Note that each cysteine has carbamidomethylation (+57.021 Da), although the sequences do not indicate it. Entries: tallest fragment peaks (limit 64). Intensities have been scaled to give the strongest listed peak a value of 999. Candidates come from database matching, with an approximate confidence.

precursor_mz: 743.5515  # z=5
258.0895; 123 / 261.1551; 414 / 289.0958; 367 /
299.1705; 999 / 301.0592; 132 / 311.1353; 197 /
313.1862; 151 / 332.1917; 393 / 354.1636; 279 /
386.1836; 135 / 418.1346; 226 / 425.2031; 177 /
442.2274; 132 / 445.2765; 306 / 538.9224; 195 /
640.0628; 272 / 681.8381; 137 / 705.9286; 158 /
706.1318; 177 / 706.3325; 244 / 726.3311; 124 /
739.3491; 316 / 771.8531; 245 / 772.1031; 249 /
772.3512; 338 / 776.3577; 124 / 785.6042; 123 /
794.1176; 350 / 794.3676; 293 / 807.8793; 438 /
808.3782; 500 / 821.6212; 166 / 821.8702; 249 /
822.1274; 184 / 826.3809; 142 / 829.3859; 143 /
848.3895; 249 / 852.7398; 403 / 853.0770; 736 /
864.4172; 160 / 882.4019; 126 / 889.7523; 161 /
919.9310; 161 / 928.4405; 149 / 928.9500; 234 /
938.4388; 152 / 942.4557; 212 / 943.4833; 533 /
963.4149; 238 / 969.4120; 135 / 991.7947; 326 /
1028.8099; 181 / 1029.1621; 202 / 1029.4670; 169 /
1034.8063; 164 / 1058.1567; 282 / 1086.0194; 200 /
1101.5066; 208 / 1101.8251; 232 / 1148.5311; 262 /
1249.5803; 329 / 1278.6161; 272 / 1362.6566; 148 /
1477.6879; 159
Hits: {"VAQLEAQCQEPCKDTVQIHDITGKDCQDIANK isolated at M+1": "medium, 80%", "VAQLEAQCQ(+0.98)EPCKDTVQIHDITGKDCQDIANK": "very low, 5%", "VAQLEAQ(+0.98)CQEPCKDTVQIHDITGKDCQDIANK": "very low, 5%"}
Source protein: Fibrinogen gamma chain (FGG, P02679); Residues: 154-185; Precursor neutral mass: 3712.721 Da (M+1 peak)
Ion assignments (first sequence): internal-PC 258.0895; y2 261.1551; internal-QC 289.0958; b3 299.1705; internal-AQL 313.1862; y3 332.1917; internal-PCK 386.1836; internal-CQE 418.1346; internal-AQLE 442.2274; y4 445.2765; y14+++ 538.9224; y12++ 681.8381; y13++ 739.3491; b13++ 771.8531; b13++ 13C 772.3512; y14++ 807.8793; y14++ 13C 808.3782; y7 848.3895; y22+++ 852.7398; y22+++ 13C 853.0770; y15++ 864.4172; b8-H2O 882.4019; y16-NH3++ 919.9310; y16++ 928.4405; y16++ 13C 928.9500; y24+++ 938.4388; y8 963.4149; y25+++ 991.7947; y27+++ 1058.1567; y19++ 1086.0194; y10 1148.5311; y11 1249.5803; y22++ 1278.6161; y12 1362.6566; y13 1477.6879

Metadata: Species sampled: Homo sapiens. Conditions of this sample: clinical group: rheumatoid arthritis; material: CD56+ NK cells; method: LC-MS/MS Q Exactive. The protease used was trypsin. Peptide fragmentation: HCD.